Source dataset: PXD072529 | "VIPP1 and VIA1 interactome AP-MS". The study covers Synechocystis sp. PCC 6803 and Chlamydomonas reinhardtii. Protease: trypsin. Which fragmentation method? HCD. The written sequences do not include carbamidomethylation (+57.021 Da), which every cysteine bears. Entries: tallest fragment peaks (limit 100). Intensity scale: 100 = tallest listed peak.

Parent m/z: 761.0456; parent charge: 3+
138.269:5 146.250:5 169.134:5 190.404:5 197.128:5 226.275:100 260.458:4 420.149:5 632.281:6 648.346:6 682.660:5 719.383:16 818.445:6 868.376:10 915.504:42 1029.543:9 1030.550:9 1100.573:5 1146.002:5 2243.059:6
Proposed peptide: AAANQDPAELEAANPVASWLSR
Match probability: 90%
Mods: none
Elemental formula: C98H153N29O34
Source protein: Uncharacterized protein (CHLRE_01g001100v5, A0A2K3E4N7)
Residues: 198-219
Organism: Chlamydomonas reinhardtii
Observed mass: 2280.115 Da
Residues whose order the peaks leave open: A1-E9, L10-A12, S18-R22
Peak labels:
y5: 648.346
y6: 719.383
y7: 818.445
b9: 868.376
y8: 915.504
y9: 1029.543
y9 isotope: 1030.550
y10: 1100.573